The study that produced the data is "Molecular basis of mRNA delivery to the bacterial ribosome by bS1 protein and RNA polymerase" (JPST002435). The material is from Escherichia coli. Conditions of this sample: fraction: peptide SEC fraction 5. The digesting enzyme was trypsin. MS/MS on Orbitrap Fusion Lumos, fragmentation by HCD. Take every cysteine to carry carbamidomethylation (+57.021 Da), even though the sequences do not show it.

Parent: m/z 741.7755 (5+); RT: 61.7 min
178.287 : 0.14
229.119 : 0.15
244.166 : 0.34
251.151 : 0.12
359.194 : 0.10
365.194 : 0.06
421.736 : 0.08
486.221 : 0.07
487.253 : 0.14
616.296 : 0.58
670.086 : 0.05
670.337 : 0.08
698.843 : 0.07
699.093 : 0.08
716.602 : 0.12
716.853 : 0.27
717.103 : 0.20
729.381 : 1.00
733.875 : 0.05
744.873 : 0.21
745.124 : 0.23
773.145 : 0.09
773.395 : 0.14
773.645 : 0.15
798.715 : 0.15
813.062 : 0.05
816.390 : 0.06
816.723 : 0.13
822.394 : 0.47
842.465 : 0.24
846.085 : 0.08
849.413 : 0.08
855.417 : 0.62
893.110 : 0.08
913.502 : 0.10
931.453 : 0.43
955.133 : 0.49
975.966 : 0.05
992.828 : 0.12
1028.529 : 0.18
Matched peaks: 229.119: internal LD; 244.166: y2; 251.151: b2; 359.194: y3; 365.194: y6^2+; 421.736: y7^2+; 486.221: internal LEQD; 487.253: y4; 616.296: y5; 729.381: y6; 798.715: b22^3+; 822.394: b23^3+; 842.465: y7; 855.417: b24^3+; 893.110: b25^3+; 913.502: y8; 931.453: b26^3+; 955.133: b27^3+; 975.966: b18^2+; 992.828: b28^3+; 1028.529: y9
Proposed sequence: HLFTSESVSEGHPDKIADQISDAVLDAILEQDPK 0.90
Molecular formula: C161H254N42O58
Theoretical neutral mass: 3703.8217 Da
Precursor error: +5.2 ppm
Explained intensity: 71%
Bond coverage: 13 of 33
Source protein: S-adenosylmethionine synthase (metK, P0A819)
Taxon: Escherichia coli